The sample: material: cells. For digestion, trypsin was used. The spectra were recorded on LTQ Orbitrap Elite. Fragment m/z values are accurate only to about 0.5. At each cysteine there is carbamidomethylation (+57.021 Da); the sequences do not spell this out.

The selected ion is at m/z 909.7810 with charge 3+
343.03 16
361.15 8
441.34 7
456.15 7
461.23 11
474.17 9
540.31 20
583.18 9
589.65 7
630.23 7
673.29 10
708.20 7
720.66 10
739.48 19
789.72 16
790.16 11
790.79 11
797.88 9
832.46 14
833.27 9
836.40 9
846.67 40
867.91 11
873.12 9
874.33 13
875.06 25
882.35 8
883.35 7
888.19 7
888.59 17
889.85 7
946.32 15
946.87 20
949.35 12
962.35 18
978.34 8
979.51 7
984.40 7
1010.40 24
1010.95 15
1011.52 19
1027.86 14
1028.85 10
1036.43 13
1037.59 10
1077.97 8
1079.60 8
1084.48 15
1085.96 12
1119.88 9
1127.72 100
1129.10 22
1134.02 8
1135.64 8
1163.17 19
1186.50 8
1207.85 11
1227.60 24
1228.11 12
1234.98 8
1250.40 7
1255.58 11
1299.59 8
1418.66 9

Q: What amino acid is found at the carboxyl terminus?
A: The residue is lysine (K).

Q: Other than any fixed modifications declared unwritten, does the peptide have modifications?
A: No.

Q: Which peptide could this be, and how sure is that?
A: ICSIPHPSYHEEQLAEYIVGWAK
Estimated confidence: 99%
Competing matches: nothing close

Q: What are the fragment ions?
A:
m/z 361.15: b_3
m/z 441.34: b_11^3+
m/z 456.15: b_4-H2O
m/z 461.23: y_4
m/z 474.17: b_4
m/z 673.29: y_6
m/z 708.20: b_6
m/z 789.72: b_13^2+ or y_20^3+
m/z 836.40: y_7
m/z 846.67: b_14^2+
m/z 873.12: b_15-H2O^2+
m/z 874.33: b_8-H2O
m/z 882.35: b_15^2+
m/z 946.87: b_16^2+
m/z 962.35: y_16^2+
m/z 1010.40: y_17^2+
m/z 1027.86: b_17^2+
m/z 1036.43: y_9
m/z 1037.59: y_9 isotope
m/z 1084.48: b_18^2+
m/z 1127.72: y_19^2+
m/z 1134.02: b_19^2+
m/z 1227.60: y_21^2+
m/z 1255.58: b_21^2+

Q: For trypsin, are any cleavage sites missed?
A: No, none.

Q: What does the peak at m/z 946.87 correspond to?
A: It is b_16^2+ at m/z 946.87: the first 16 residues (ICSIPHPSYHEEQLAE), charge 2+.